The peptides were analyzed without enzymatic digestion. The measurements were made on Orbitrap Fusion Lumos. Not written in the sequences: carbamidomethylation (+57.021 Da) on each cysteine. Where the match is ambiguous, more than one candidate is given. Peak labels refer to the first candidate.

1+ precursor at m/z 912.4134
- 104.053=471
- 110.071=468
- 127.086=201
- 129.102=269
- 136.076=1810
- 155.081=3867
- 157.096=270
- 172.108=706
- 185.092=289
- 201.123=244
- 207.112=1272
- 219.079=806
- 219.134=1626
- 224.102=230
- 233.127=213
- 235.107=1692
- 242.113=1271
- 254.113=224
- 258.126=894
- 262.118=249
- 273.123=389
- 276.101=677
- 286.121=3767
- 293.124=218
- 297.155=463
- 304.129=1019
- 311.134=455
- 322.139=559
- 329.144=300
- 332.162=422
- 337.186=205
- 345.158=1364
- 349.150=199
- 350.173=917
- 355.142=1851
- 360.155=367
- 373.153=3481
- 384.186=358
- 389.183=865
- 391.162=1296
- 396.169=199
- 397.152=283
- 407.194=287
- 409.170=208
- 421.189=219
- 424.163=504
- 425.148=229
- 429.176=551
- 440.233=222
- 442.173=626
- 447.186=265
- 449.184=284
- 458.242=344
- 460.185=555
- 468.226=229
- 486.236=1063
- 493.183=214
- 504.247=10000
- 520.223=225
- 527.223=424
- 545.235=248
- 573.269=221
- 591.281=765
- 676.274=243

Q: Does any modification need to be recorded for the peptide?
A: No, none.

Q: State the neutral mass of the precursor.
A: 911.406 Da, where the mass equals 1 times (m/z − 1.00728).

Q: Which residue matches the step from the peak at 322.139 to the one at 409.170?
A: Observed difference: 87.031. Matching residue: serine (S). Residue mass: 87.032.

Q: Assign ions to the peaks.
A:
- 219.134: y_2+
- 350.173: y_3+
- 407.194: y_4+
- 504.247: y_5+
- 591.281: y_6+
- 235.107: b_2+
- 322.139: b_3+
- 409.170: b_4+
- 201.123: y_2-H2O+
- 332.162: y_3-H2O+
- 389.183: y_4-H2O+
- 486.236: y_5-H2O+
- 573.269: y_6-H2O+
- 391.162: b_4-H2O+
- 545.235: b_6-H2O+
- 676.274: b_7-H2O+
- 207.112: a_2+
- 127.086: int PG-CO
- 155.081: int PG
- 157.096: int SP-CO
- 185.092: int SP
- 219.079: int MS
- 224.102: int SPG-H2O
- 242.113: int SPG
- 276.101: int GMS
- 286.121: int PGM
- 329.144: int SSPG
- 373.153: int SPGM
- 104.053: Imm-M
- 136.076: Imm-Y

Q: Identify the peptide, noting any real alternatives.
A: YASSPGMSL (near certain, 99%)